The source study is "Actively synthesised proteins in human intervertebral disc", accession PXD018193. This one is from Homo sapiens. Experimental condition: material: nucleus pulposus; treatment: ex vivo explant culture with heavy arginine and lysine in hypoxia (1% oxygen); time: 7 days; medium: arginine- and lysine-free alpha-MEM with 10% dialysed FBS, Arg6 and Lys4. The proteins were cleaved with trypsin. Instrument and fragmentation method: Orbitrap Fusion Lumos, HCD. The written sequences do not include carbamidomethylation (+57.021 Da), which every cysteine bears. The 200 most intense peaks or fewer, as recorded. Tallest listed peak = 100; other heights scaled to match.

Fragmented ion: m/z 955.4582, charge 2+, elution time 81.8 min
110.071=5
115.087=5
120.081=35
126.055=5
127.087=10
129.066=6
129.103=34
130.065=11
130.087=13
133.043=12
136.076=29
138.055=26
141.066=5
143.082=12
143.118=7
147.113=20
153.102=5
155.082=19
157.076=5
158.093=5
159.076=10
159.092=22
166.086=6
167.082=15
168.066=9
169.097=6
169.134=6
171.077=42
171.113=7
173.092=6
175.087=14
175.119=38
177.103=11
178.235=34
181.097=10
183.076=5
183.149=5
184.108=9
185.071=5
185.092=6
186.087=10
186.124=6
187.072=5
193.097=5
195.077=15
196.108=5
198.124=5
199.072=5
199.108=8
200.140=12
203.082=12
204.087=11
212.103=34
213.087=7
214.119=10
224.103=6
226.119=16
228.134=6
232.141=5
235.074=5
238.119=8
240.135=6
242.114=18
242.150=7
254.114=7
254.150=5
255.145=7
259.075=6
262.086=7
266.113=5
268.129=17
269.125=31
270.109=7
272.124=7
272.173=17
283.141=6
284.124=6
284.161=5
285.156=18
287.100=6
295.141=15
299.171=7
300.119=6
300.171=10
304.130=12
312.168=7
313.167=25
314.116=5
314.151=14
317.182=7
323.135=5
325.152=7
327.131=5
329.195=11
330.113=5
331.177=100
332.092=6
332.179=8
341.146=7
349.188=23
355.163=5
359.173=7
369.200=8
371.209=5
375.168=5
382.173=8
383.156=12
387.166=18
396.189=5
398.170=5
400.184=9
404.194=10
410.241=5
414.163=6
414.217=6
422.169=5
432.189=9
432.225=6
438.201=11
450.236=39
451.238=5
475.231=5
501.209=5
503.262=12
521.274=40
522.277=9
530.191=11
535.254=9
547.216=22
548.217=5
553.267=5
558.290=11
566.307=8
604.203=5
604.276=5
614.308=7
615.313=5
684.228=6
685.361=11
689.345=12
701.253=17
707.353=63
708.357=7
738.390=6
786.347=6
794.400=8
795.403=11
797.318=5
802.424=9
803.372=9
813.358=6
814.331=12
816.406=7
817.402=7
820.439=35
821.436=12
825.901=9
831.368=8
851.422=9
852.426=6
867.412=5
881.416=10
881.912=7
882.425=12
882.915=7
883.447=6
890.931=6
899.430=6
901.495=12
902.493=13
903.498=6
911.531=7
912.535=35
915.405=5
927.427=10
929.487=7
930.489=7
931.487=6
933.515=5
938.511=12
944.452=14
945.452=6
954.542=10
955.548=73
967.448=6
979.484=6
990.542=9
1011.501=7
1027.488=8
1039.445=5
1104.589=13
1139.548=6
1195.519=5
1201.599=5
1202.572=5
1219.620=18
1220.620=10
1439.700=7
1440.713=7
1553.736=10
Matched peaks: [(147.113, "y1 +K"), (349.188, "y2 +W[+15.9949]"), (450.236, "y3 +T"), (521.274, "y4 +A"), (707.353, "y5 +W"), (820.439, "y6 +I"), (933.515, "y7 +I"), (990.542, "y8 +G"), (1104.589, "y9 +N"), (1219.620, "y10 +D"), (1439.700, "y12 +GY"), (1553.736, "y13 +N"), (825.901, "y14++ +P"), (159.076, "b2 +AS"), (129.103, "y1-H2O"), (130.087, "y1-NH3"), (331.177, "y2-H2O"), (432.225, "y3-H2O"), (503.262, "y4-H2O"), (689.345, "y5-H2O"), (802.424, "y6-H2O"), (1201.599, "y10-H2O"), (867.412, "y15-H2O++"), (141.066, "b2-H2O"), (242.114, "b3-H2O"), (269.125, "internal-PNG"), (285.156, "internal-NGI"), (287.100, "internal-DNG"), (359.173, "internal-WAT"), (371.209, "internal-IWA"), (375.168, "internal-ATW[+15.9949]"), (400.184, "internal-STPN"), (432.189, "internal-PNGY"), (547.216, "internal-PNGYD"), (136.076, "immonium Y"), (159.092, "immonium W"), (332.179, "y2-H2O isotope"), (451.238, "y3 isotope"), (522.277, "y4 isotope"), (548.217, "internal-PNGYD isotope"), (708.357, "y5 isotope"), (821.436, "y6 isotope"), (1220.620, "y10 isotope"), (1440.713, "y12 isotope")]
Top candidate: ASTPNGYDNGIIWATW[+15.9949]K
P(correct): 90%
PTMs: oxidation on W16
Bond coverage: 14 of 16
Protein: Fibrinogen gamma chain (FGG, P02679)
Location: 383-399
Protein's organism: Homo sapiens
Observed mass: 1908.902 Da